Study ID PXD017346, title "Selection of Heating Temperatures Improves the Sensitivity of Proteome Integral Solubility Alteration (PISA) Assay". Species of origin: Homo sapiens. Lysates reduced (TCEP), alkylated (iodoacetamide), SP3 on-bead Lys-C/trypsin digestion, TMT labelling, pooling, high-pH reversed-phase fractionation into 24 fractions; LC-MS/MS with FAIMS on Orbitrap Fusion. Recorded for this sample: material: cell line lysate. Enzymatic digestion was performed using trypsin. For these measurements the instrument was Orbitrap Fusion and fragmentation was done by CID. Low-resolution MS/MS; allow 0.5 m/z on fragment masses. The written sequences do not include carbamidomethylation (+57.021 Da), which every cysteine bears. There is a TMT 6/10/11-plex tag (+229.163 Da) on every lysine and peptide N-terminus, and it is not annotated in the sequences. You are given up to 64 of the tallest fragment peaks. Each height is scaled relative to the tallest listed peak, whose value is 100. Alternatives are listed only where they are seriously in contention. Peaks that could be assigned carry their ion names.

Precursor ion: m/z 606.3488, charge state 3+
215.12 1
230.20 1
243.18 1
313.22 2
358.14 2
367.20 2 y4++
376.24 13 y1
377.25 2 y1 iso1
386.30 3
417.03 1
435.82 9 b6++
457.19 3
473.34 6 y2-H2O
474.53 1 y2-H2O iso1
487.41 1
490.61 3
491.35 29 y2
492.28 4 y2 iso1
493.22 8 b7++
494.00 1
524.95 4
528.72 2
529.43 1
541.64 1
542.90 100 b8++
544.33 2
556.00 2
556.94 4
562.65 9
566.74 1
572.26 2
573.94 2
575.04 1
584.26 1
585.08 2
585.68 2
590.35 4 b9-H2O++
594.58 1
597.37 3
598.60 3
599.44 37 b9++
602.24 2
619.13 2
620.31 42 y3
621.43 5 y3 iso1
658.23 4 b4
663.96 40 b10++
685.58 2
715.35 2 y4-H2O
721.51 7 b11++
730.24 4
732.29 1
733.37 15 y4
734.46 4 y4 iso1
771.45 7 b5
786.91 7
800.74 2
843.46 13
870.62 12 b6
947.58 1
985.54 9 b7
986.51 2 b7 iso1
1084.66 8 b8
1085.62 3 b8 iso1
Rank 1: DELALVDVLEDK (50%) / DELALVDVIEDK (50%)
I/L variants: identical fragment masses.